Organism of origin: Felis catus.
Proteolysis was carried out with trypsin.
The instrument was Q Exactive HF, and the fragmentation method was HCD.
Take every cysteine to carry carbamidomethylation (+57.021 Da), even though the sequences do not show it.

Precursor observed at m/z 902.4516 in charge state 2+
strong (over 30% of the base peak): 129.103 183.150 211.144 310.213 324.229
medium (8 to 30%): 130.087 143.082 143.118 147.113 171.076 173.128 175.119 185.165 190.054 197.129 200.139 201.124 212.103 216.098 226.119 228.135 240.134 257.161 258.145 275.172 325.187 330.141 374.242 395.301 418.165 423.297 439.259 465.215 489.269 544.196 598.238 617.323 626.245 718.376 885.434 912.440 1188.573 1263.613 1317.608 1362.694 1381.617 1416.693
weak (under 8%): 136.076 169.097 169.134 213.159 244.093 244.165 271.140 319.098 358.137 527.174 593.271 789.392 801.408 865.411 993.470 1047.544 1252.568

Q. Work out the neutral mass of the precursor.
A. (m/z − 1.00728) × 2 = 1802.889 Da.

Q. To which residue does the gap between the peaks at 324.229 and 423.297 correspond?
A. Between the peaks lies a gap of 99.068, matching valine (V), for which the residue mass is 99.068.

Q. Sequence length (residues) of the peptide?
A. The peptide is 15 residues long.

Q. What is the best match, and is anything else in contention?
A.
1. LPLVECVQM(ox)TQDVQK (prob. 99%)

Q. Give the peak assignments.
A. 129.103 is y1-18, 130.087 is y1-17, 147.113 is y1, 183.150 is a2, 211.144 is b2, 257.161 is y2-18, 258.145 is y2-17, 275.172 is y2, 310.213 is int PLV, 324.229 is b3, 374.242 is y3, 395.301 is a4, 423.297 is b4, 439.259 is int PLVE, 489.269 is y4, 617.323 is y5, 718.376 is y6, 801.408 is y7-64, 865.411 is y7, 993.470 is y8, 1188.573 is y10-64, 1252.568 is y10, 1317.608 is y11-64, 1381.617 is y11
Further peaks fit a co-eluting peptide: SQNIVTDSSSLNAEAIR, charge 2, m/z 902.95; its peaks: 175.119 is y1, 216.098 is b2, 330.141 is b3, 1047.544 is y10, 1263.613 is y12, 1362.694 is y13